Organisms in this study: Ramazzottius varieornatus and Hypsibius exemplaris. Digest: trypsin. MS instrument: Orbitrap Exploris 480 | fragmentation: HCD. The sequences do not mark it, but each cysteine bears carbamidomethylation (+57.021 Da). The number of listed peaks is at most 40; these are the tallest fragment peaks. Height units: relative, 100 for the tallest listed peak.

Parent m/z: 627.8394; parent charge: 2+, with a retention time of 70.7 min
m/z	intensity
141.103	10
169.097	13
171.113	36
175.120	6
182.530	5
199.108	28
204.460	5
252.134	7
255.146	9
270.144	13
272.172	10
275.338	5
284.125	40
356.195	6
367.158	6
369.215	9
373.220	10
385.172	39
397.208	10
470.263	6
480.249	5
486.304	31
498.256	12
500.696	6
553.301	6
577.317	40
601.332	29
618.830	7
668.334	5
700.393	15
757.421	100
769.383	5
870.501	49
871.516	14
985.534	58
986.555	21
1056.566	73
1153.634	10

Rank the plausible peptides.
1) TPADLGVDITPR (99%)

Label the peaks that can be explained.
{"175.120": "y1", "272.172": "y2", "373.220": "y3", "486.304": "y4", "601.332": "y5", "700.393": "y6", "757.421": "y7", "870.501": "y8", "985.534": "y9", "1056.566": "y10", "1153.634": "y11", "577.317": "y11 2+", "199.108": "b2", "270.144": "b3", "385.172": "b4", "498.256": "b5", "769.383": "b8", "255.146": "y2-NH3", "356.195": "y3-NH3", "252.134": "b3-H2O", "367.158": "b4-H2O", "480.249": "b5-H2O", "171.113": "a2", "470.263": "a5", "618.830": "precursor-H2O 2+", "141.103": "internal PA-CO", "169.097": "internal PA", "284.125": "internal PAD", "397.208": "internal PADL", "553.301": "internal PADLGV"}